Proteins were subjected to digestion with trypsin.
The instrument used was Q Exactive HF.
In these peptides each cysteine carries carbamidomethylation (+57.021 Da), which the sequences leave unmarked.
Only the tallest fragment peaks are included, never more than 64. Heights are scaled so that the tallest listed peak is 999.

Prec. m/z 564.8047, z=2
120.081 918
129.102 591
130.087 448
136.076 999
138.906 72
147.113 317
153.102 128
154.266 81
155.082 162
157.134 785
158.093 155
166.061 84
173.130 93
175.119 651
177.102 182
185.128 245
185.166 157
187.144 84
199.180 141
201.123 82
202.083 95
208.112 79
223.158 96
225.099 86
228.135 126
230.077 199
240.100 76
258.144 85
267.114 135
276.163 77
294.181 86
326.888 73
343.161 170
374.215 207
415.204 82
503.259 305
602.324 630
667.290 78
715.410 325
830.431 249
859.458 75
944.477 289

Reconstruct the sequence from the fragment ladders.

The precursor ion at m/z 564.8047 carries charge 2+, so its neutral mass is 1127.595 Da.

Reading from the C-terminal end, the y series starts at water plus a proton (19.018):
y1 175.119: +156.101 = R
y3 374.215: +199.096 = a gap consistent with A + Q
y4 503.259: +129.044 = E
y5 602.324: +99.065 = V
y6 715.410: +113.086 = L/I
y7 830.431: +115.021 = D
y8 944.477: +114.046 = N
From the final y ion to the whole peptide (MH+): 184.13 = a gap consistent with A + L/I

The steps fix {184.13}NDLVE{199.096}R, where a mass stands for residues that they leave open. Leu and Ile weigh the same, so both are written L.

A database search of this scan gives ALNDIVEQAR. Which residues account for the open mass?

184.13 = AL (calculated 184.121)
199.096 = QA (calculated 199.096)
Total: 1127.593 Da calculated, 1127.595 Da from the precursor.

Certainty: 0.99
Fragment annotation:
175.119  y1
374.215  y3
503.259  y4
602.324  y5
715.410  y6
830.431  y7
944.477  y8
185.128  b2
158.093  y1-NH3
157.134  a2
343.161  int LND